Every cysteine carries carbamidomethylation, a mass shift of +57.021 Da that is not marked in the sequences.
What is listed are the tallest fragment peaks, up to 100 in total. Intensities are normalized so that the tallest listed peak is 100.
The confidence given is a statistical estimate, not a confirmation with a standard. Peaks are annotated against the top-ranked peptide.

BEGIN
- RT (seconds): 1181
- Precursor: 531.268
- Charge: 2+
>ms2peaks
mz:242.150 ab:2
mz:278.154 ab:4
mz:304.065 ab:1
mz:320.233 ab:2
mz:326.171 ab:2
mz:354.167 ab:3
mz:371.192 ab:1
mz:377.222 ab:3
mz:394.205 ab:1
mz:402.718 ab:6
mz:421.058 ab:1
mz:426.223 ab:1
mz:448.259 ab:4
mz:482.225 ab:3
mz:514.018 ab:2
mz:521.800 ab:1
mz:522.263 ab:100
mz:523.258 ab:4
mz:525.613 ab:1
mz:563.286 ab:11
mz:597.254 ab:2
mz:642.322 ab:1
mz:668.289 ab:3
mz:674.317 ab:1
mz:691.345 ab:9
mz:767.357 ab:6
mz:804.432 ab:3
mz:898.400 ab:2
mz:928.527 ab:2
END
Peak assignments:
278.15  y2+
377.22  y3+
448.26  y4+
563.29  y5+
691.35  y6+
804.43  y7+
402.72  y7++
371.19  b3+
674.32  y6-NH3+
394.21  y7-NH3++
354.17  b3-NH3+
482.23  b4-NH3+
597.25  b5-NH3+
668.29  b6-NH3+
767.36  b7-NH3+
898.40  b8-NH3+
522.26  prec-H2O++
242.15  IQ internal
Best candidate: QEIQDAVMK
How sure: firm, 99%
Other candidates: none found
Chemical formula: C44H76N12O16S
Theoretical neutral mass: 1060.5223 Da
Explained intensity: 90%
Bonds covered: 6 of 8
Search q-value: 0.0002
Species: Staphylococcus aureus
Precursor neutral mass: 1060.521 Da
Stretches of unproven order: Q1-E2, M8-K9

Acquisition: The sample under study is from Staphylococcus aureus. Activity-based protein profiling was used to find active retaining glycosidases in methicillin-resistant Staphylococcus aureus as possible drug targets. Live USA300 JE2 cells were labelled with a cocktail of three biotinylated glycosidase probes or with DMSO vehicle, in three biological replicates, and the probe-bound proteins were enriched on streptavidin and identified by LC-MS/MS. Candidate enzymes were then tested by CRISPRi silencing for growth, biofilm formation and virulence. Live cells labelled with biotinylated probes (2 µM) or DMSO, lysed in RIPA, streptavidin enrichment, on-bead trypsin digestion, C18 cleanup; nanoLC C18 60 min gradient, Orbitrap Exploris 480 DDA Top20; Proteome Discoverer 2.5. Sample conditions: strain: USA300 JE2; material: cells; medium: tryptic soy agar with 100 mM MgCl2; time: 24 h growth; extract: streptavidin enrichment of probe-labelled proteins. Protease: trypsin. Note that fragmentation was by CID.